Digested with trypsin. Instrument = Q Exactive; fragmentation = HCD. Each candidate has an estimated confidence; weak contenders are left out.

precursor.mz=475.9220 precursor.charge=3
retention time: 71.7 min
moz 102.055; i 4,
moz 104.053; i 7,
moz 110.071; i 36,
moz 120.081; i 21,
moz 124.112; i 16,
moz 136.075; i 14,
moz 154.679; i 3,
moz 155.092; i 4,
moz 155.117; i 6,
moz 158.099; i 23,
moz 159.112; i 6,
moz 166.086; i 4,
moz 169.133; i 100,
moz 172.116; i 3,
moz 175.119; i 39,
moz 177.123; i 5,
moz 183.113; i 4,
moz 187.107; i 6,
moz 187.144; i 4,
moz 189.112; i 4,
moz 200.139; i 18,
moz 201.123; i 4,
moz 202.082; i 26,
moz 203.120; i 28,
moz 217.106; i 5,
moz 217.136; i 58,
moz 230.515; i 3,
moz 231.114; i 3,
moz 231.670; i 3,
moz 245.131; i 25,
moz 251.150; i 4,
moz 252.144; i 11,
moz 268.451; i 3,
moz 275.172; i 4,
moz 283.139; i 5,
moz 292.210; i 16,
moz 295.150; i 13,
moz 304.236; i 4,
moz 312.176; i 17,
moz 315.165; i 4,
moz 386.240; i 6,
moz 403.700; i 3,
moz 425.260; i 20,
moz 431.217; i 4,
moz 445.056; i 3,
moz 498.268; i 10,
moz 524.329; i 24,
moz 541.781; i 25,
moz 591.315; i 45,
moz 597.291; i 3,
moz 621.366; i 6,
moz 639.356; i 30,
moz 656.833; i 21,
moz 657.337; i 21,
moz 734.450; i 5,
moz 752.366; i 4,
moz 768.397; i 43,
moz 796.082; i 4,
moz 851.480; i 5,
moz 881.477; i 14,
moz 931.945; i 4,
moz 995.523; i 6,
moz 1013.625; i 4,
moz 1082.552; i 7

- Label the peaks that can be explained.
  {"102.06": "E immonium", "104.05": "M immonium", "110.07": "H immonium", "159.11": "internal VS-CO", "175.12": "y1", "187.11": "internal VS", "202.08": "internal SN", "203.12": "internal MV-CO", "217.14": "a2", "231.11": "internal MV", "245.13": "b2", "251.15": "internal IH", "295.15": "y2-NH3", "312.18": "y2", "315.17": "internal SNI", "425.26": "y3", "498.27": "y8++", "524.33": "y4", "541.78": "y9++", "591.32": "y10++", "639.36": "y5", "656.83": "y11++", "657.34": "y11++ isotope", "768.40": "y6", "881.48": "y7", "995.52": "y8", "1082.55": "y9"}

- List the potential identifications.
  - IMVSNIEDVIHR - 0.99

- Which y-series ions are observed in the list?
  y1, y2, y3, y4, y5, y6, y7, y8, y9, y10 and y11.